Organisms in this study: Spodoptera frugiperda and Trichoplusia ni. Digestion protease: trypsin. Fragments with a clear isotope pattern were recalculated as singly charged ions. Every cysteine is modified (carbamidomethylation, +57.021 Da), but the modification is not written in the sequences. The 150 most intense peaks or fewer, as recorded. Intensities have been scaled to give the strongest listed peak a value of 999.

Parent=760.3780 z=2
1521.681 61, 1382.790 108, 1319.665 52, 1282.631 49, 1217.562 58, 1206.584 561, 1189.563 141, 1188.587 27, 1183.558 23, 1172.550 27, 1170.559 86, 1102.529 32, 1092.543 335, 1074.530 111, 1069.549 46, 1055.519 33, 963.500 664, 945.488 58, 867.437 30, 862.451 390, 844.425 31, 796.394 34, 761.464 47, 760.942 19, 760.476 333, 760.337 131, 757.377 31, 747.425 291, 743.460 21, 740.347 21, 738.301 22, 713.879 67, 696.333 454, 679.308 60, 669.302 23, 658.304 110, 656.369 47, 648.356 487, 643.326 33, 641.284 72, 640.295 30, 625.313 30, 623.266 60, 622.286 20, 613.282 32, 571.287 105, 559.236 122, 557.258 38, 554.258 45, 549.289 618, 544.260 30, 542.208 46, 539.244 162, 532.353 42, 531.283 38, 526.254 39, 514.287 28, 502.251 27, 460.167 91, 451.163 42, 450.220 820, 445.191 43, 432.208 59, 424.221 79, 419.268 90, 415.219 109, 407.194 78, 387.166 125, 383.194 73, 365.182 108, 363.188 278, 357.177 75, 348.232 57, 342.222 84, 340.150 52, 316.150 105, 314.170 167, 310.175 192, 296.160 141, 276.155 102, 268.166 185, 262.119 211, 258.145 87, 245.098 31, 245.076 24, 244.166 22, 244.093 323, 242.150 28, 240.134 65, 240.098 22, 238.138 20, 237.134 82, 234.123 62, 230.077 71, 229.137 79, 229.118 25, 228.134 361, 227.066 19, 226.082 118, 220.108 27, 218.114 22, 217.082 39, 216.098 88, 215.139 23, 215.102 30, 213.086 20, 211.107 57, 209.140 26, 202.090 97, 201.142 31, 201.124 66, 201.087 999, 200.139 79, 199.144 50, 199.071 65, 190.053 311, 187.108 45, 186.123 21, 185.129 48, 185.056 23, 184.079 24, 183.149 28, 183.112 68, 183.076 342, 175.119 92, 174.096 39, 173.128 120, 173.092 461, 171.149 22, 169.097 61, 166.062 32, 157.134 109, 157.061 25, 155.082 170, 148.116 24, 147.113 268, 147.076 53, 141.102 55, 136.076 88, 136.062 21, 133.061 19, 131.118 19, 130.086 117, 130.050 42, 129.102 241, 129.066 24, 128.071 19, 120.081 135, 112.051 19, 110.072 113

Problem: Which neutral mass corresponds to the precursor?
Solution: With 1.00728 as the proton mass, (m/z − 1.00728) × 2 = 1518.741 Da.

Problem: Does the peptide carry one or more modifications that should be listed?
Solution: None.

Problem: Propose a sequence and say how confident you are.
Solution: EAINETDVVVSSEK 0.99

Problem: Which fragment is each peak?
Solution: 129.102 is y1-H2O, 130.086 is y1-NH3, 147.113 is y1, 148.116 is y1 iso1, 157.134 is AI-CO internal, 169.097 is VS-H2O internal, 171.149 is VV-CO internal, 173.092 is a2, 174.096 is a2 iso1, 183.076 is b2-H2O, 184.079 is b2-H2O iso1, 185.129 is AI internal, 187.108 is VS internal, 199.071 is TD-H2O internal, 199.144 is VV internal, 200.139 is IN-CO internal, 201.087 is b2, 202.090 is b2 iso1, 215.102 is DV internal, 216.098 is NE-CO internal, 217.082 is TD internal, 226.082 is NE-H2O internal, 228.134 is IN internal, 229.137 is IN internal iso1, 244.093 is NE internal, 245.098 is NE internal iso1, 258.145 is y2-H2O, 276.155 is y2, 296.160 is b3-H2O, 314.170 is b3, 316.150 is TDV internal, 357.177 is INE internal, 363.188 is y3, 415.219 is TDVV internal, 432.208 is y4-H2O, 445.191 is ETDV internal, 450.220 is y4, 460.167 is NETD internal, 539.244 is b5-H2O, 549.289 is y5, 557.258 is b5, 640.295 is b6-H2O, 641.284 is b6-NH3, 648.356 is y6, 658.304 is b6, 747.425 is y7, 862.451 is y8, 945.488 is y9-H2O, 963.500 is y9, 1074.530 is y10-H2O, 1092.543 is y10, 1189.563 is y11-NH3, 1206.584 is y11, 1319.665 is y12

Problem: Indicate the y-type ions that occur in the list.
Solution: y1, y2, y3, y4, y5, y6, y7, y8, y9, y10, y11 and y12.